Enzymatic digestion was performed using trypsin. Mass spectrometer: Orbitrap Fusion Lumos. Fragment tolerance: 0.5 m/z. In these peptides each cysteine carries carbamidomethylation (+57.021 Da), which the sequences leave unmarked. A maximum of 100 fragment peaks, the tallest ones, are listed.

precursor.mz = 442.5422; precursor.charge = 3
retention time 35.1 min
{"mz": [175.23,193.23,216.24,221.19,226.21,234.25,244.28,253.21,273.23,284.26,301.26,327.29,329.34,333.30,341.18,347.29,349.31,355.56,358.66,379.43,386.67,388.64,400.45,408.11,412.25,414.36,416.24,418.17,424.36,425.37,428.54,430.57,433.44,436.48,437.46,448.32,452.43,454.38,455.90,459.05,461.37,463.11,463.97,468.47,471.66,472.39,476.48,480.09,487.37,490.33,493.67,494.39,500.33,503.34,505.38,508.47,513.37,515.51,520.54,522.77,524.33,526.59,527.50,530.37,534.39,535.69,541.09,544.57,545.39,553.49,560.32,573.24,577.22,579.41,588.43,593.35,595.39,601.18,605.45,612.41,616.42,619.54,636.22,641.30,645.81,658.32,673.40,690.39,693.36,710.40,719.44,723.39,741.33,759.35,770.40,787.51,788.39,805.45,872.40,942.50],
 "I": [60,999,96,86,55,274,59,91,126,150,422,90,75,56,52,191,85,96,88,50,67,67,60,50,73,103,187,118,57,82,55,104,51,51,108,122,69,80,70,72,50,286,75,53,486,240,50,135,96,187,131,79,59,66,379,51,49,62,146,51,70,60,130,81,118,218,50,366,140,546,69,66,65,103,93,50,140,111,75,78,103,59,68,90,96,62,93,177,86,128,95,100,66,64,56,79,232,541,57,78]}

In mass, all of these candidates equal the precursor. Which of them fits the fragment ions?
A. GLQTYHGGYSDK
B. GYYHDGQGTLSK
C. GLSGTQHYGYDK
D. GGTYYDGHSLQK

Answer: B (GYYHDGQGTLSK).

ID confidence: 99%
Ions assigned:
| m/z | ion |
|---|---|
| 193.23 | a2 |
| 221.19 | b2 |
| 234.25 | y2 |
| 253.21 | y5++ |
| 347.29 | y3 |
| 448.32 | y4 |
| 471.66 | y9++ |
| 487.37 | y5-H2O |
| 490.33 | b9++ |
| 505.38 | y5 |
| 553.49 | y10++ |
| 616.42 | y6-NH3 |
| 636.22 | b5 |
| 673.40 | y7-NH3 |
| 690.39 | y7 |
| 693.36 | b6 |
| 788.39 | y8-NH3 |
| 805.45 | y8 |
| 942.50 | y9 |